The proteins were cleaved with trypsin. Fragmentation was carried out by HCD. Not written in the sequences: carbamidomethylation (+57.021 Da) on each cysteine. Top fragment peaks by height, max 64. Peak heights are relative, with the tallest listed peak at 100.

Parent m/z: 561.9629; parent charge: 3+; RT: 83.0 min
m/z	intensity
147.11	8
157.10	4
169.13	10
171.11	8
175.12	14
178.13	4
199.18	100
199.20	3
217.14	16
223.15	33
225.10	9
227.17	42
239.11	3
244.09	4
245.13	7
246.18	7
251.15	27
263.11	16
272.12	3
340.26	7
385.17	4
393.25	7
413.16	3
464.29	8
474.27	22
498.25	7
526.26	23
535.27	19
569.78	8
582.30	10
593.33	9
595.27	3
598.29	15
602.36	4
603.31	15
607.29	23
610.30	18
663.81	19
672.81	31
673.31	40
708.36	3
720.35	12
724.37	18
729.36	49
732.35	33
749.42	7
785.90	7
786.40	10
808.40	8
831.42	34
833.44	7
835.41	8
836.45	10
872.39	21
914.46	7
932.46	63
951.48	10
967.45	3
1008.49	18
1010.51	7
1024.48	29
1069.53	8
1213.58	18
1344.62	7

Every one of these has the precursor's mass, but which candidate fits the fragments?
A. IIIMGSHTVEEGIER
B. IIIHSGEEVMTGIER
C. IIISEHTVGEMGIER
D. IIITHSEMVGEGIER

IIIMGSHTVEEGIER (A). Counting the matched b and y ions gives 16 for A, 8 for B, 8 for C and 9 for D.

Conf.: firm
Annotated peaks: y1 +R at 175.12 | y4 +GIE at 474.27 | y5 +E at 603.31 | y6 +E at 732.35 | y7 +V at 831.42 | y8 +T at 932.46 | y9 +H at 1069.53 | y9^2 at 535.27 | y11 +GS at 1213.58 | y11^2 at 607.29 | y12 +M at 1344.62 | y12^2 at 672.81 | y13^2 +I at 729.36 | y14^2 +I at 785.90 | b2 +II at 227.17 | b3 +I at 340.26 | y8-H2O at 914.46 | y9-H2O^2 at 526.26 | y10-H2O^2 at 569.78 | y11-H2O^2 at 598.29 | y12-H2O^2 at 663.81 | y13-H2O^2 at 720.35 | a2 at 199.18 | GI internal at 171.11 | IM-CO internal at 217.14 | SH internal at 225.10 | HT internal at 239.11 | IM internal at 245.13 | MGSH internal at 413.16 | y12^2 iso1 at 673.31 | y14^2 iso1 at 786.40